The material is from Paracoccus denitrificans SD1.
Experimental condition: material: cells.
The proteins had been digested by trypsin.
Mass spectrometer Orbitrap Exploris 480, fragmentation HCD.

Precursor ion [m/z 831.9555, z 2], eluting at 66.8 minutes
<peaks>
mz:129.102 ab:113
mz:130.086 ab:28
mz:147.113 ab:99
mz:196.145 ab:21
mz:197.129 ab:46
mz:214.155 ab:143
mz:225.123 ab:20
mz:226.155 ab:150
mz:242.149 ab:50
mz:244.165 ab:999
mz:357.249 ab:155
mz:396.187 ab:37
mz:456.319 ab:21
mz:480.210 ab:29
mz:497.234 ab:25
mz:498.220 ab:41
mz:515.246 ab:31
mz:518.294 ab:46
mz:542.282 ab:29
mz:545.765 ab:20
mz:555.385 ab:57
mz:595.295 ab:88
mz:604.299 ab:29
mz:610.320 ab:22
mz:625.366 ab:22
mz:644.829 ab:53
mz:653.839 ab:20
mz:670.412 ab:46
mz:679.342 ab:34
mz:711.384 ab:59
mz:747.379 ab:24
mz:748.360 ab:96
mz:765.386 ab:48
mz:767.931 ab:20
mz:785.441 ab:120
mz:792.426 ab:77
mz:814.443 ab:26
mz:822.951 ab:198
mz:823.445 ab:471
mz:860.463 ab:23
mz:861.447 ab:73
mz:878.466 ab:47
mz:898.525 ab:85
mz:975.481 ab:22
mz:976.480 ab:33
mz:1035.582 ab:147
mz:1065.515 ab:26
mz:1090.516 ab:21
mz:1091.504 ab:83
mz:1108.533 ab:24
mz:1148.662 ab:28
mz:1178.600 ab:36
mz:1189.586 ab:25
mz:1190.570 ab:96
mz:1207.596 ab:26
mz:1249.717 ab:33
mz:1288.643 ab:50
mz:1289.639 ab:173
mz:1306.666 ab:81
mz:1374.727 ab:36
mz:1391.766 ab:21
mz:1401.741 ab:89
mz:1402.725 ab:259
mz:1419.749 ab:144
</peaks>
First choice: QIGDTIHIN[Deamidated]DVVLPK, 99%
Elemental formula: C74H123N19O24
Theoretical neutral mass: 1661.8988 Da
Precursor mass error: -1.4 ppm
Share of listed intensity explained: 93%
Protein: Large ribosomal subunit protein bL25 (rplY, A1B9E9)
Protein positions: 156-170
Observed mass: 1661.896 Da
Residues the ladder does not order: G3-D4
Identified fragments:
<peaks>
mz:129.102 ab:113 [y1-H2O]
mz:130.086 ab:28 [y1-NH3]
mz:147.113 ab:99 [y1]
mz:196.145 ab:21 [none]
mz:197.129 ab:46 [none]
mz:214.155 ab:143 [a2]
mz:225.123 ab:20 [b2-NH3]
mz:226.155 ab:150 [y2-H2O]
mz:242.149 ab:50 [b2]
mz:244.165 ab:999 [y2]
mz:357.249 ab:155 [y3]
mz:396.187 ab:37 [b4-H2O]
mz:456.319 ab:21 [y4]
mz:480.210 ab:29 [none]
mz:497.234 ab:25 [b5-H2O]
mz:498.220 ab:41 [b5-NH3]
mz:515.246 ab:31 [b5]
mz:518.294 ab:46 [y9(2+)]
mz:542.282 ab:29 [none]
mz:545.765 ab:20 [b10-H2O(2+)]
mz:555.385 ab:57 [y5]
mz:595.295 ab:88 [b11-H2O(2+)]
mz:604.299 ab:29 [b11(2+)]
mz:610.320 ab:22 [b6-H2O]
mz:625.366 ab:22 [y11(2+)]
mz:644.829 ab:53 [b12-H2O(2+)]
mz:653.839 ab:20 [b12(2+)]
mz:670.412 ab:46 [y6]
mz:679.342 ab:34 [none]
mz:711.384 ab:59 [y13(2+)]
mz:747.379 ab:24 [b7-H2O]
mz:748.360 ab:96 [b7-NH3]
mz:765.386 ab:48 [b7]
mz:767.931 ab:20 [y14(2+)]
mz:785.441 ab:120 [y7]
mz:792.426 ab:77 [none]
mz:814.443 ab:26 [none]
mz:822.951 ab:198 [parent-H2O(2+)]
mz:823.445 ab:471 [parent-NH3(2+)]
mz:860.463 ab:23 [b8-H2O]
mz:861.447 ab:73 [b8-NH3]
mz:878.466 ab:47 [b8]
mz:898.525 ab:85 [y8]
mz:975.481 ab:22 [b9-H2O]
mz:976.480 ab:33 [b9-NH3]
mz:1035.582 ab:147 [y9]
mz:1065.515 ab:26 [none]
mz:1090.516 ab:21 [b10-H2O]
mz:1091.504 ab:83 [b10-NH3]
mz:1108.533 ab:24 [b10]
mz:1148.662 ab:28 [y10]
mz:1178.600 ab:36 [none]
mz:1189.586 ab:25 [b11-H2O]
mz:1190.570 ab:96 [b11-NH3]
mz:1207.596 ab:26 [b11]
mz:1249.717 ab:33 [y11]
mz:1288.643 ab:50 [b12-H2O]
mz:1289.639 ab:173 [b12-NH3]
mz:1306.666 ab:81 [b12]
mz:1374.727 ab:36 [none]
mz:1391.766 ab:21 [none]
mz:1401.741 ab:89 [b13-H2O]
mz:1402.725 ab:259 [b13-NH3]
mz:1419.749 ab:144 [b13]
</peaks>